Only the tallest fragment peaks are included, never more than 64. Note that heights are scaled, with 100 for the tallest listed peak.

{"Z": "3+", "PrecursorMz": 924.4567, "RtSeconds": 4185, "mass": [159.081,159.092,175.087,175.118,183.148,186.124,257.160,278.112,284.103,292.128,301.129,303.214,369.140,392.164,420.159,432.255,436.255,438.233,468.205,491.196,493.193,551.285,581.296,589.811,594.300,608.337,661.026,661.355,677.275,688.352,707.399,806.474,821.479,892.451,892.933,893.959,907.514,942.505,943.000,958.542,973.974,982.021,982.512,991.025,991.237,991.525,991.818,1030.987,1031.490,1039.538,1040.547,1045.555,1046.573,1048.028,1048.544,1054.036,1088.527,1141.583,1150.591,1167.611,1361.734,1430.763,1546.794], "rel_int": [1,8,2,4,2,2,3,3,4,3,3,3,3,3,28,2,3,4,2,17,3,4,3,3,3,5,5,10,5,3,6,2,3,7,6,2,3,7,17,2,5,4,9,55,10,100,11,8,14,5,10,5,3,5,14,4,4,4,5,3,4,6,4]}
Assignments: {"991.525": "y18^2+i", "991.025": "y18^2", "420.159": "b3", "491.196": "b4", "982.512": "y18-NH3^2", "159.092": "W immonium", "942.505": "y17^2", "1430.763": "y13", "677.275": "b5", "1039.538": "y19-NH3^2", "175.118": "y1", "982.021": "y18-H2O^2", "303.214": "y2", "436.255": "PPLQ internal", "821.479": "y6", "1167.611": "y21-H2O^2", "392.164": "a3", "958.542": "y7", "893.959": "y16^2", "432.255": "y3"}
Plausible peptides:
  C[Pyro-carbamidomethyl]YLAWNPPLQDGGASISHYIIEKR (70%)
  anything else (30%)
Observed mass: 2770.348 Da

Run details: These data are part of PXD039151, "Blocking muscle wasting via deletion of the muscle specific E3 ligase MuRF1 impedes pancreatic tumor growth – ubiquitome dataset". The sample was obtained from Mus musculus. Sample conditions: material: tibialis anterior muscle (pooled); extract: diGly (K-ε-GG) ubiquitin remnant peptide enrichment. Proteins were digested with trypsin. Instrument used: Orbitrap Fusion Lumos. Fragmentation used: HCD.